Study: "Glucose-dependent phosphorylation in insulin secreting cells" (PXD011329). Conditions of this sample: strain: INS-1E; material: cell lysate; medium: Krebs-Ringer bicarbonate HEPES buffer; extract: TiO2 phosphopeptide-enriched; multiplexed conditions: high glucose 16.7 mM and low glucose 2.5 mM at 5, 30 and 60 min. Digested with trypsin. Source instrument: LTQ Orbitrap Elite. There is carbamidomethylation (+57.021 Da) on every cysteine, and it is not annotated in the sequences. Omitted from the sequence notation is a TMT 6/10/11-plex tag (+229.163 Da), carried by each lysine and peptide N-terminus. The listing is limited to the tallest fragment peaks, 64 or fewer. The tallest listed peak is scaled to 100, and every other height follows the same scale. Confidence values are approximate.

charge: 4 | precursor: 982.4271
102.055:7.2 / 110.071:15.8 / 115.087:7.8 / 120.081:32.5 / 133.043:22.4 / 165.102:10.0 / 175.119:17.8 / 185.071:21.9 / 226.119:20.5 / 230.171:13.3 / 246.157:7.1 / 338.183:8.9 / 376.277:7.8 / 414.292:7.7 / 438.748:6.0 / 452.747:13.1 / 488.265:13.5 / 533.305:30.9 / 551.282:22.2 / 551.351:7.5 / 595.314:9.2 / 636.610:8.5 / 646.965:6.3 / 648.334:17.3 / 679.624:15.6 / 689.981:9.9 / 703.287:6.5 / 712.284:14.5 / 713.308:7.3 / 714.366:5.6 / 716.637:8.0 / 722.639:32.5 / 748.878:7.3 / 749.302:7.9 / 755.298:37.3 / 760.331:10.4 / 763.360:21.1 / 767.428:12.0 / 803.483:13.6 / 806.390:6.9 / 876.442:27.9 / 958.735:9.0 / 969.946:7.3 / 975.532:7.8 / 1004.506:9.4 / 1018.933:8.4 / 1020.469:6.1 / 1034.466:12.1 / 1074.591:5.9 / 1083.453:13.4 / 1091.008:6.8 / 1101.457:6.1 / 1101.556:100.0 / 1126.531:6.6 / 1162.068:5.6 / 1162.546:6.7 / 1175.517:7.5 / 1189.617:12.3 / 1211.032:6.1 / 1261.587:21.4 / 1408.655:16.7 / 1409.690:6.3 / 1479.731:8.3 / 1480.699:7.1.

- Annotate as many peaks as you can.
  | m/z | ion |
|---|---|
| 102.06 | imm. E |
| 110.07 | imm. H |
| 120.08 | imm. F |
| 133.04 | imm. C(cam) |
| 175.12 | y1 |
| 226.12 | int. PQ |
| 230.17 | cleaved tag |
| 246.16 | y2 |
| 338.18 | int. LHS |
| 414.29 | b2 |
| 452.75 | b6^2 |
| 488.27 | b7^2 |
| 533.31 | y5 |
| 551.28 | y10^2 |
| 551.35 | b3 |
| 595.31 | b9^2 |
| 648.33 | y6 |
| 712.28 | b16^3 |
| 714.37 | b11^2 |
| 748.88 | b12-H3PO4^2 |
| 755.30 | b17^3 |
| 763.36 | y7 |
| 767.43 | b5 |
| 806.39 | b13-H3PO4^2 |
| 876.44 | y8 |
| 975.53 | b7 |
| 1004.51 | y9 |
| 1018.93 | b16-H3PO4^2 |
| 1074.59 | b8 |
| 1083.45 | b17-H3PO4^2 |
| 1101.56 | y10 |
| 1175.52 | b19-H3PO4^2 |
| 1189.62 | b9 |
| 1211.03 | b20-H3PO4^2 |
| 1261.59 | y11 |
| 1408.66 | y12 |

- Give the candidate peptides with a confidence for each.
  ALHSEHAVDTHS[Phospho]DS[Phospho]EEELAAFCPQLDDSTVAR
Match confidence: 90%
Next best: ALHSEHAVDT[Phospho]HSDS[Phospho]EEELAAFCPQLDDSTVAR [5%]
The fragments leave the site open.

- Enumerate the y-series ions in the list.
  y1, y2, y5, y6, y7, y8, y9, y10, y11 and y12.

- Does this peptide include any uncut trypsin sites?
  The peptide contains none.